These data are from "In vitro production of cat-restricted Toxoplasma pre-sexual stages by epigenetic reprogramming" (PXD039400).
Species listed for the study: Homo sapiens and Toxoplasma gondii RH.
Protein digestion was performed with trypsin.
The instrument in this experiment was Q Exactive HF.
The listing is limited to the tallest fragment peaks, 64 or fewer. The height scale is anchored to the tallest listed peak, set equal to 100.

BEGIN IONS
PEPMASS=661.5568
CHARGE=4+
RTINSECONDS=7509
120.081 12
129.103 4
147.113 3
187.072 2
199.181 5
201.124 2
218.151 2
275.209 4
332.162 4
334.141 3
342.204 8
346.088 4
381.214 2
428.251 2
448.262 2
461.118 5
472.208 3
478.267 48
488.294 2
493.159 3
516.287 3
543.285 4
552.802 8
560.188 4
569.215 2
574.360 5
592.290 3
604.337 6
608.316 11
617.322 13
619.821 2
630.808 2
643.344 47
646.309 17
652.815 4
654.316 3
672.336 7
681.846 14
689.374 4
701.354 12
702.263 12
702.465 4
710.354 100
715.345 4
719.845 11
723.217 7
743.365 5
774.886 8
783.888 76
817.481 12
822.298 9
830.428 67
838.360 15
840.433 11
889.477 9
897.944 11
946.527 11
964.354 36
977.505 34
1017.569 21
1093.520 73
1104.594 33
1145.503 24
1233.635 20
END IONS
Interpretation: AAVDDDDFDLFGEESAEDKEAVKK
Chance of being right: 99%
Molecular formula: C113H171N27O46
Monoisotopic mass: 2642.1872 Da
Matched intensity: 51%
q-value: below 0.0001
Source protein: EF-1 guanine nucleotide exchange domain-containing protein (BN1205_070700, B9PQK6)
Protein positions: 32-55
Organism: Toxoplasma gondii
Stretches of unproven order: A1-D5, D18-K19, E20-V22
Annotated peaks:
immonium F: 120.081
y1-H2O: 129.103
y1: 147.113
internal GE: 187.072
y2: 275.209
internal FGE: 334.141
internal DDD: 346.088
internal KEAV: 428.251
internal DDDD: 461.118
b5: 472.208
internal DDDF: 493.159
y10²⁺: 552.802
b6-H2O: 569.215
y5: 574.360
y11-H2O²⁺: 608.316
y11²⁺: 617.322
y12²⁺: 681.846
y13-H2O²⁺: 701.354
b7: 702.263
y13²⁺: 710.354
y14-H2O²⁺: 774.886
y14²⁺: 783.888
y7: 817.481
y15²⁺: 840.433
y16²⁺: 897.944
y8: 946.527
b9: 964.354
y9: 1017.569
y10: 1104.594
y11: 1233.635